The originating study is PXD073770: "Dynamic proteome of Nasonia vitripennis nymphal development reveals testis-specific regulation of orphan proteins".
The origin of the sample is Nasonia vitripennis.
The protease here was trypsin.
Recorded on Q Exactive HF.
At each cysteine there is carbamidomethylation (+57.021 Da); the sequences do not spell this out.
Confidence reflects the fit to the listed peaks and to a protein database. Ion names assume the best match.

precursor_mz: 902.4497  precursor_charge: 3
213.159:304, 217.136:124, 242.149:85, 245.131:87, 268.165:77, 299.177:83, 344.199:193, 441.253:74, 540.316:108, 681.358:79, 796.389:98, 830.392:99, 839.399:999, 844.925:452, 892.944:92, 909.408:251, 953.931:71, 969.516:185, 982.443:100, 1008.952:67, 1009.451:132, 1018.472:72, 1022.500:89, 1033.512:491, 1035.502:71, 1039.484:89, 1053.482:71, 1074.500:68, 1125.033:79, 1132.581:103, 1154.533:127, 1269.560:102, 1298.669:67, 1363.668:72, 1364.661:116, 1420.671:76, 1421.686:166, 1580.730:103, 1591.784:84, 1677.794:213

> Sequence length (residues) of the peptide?
24 residues long.

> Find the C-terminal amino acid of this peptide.
Lysine, i.e. K.

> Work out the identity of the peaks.
213.159 b2+, 217.136 int. LM-CO, 242.149 int. LQ, 245.131 int. LM, 344.199 b3+, 540.316 b5-H2O+, 681.358 y5+, 796.389 y6+, 830.392 y15-H2O++, 839.399 y15++, 953.931 y17++, 982.443 y8+, 1008.952 y18-H2O++, 1009.451 y18-NH3++, 1053.482 y9+, 1074.500 y19++, 1125.033 y20++, 1154.533 y10+, 1269.560 y11+, 1580.730 y14+, 1677.794 y15+

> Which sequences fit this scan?
1. VLMLTLQNDPPTLDTAADDKDQYK [near certain]

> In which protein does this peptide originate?
non-specific serine/threonine protein kinase (A0A7M7H8M9), residues 489 to 512; the same sequence is also encoded elsewhere (other genes: 2).

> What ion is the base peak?
Assignment for m/z 839.399: y15++, i.e. the last 15 residues (PPTLDTAADDKDQYK), charge 2+.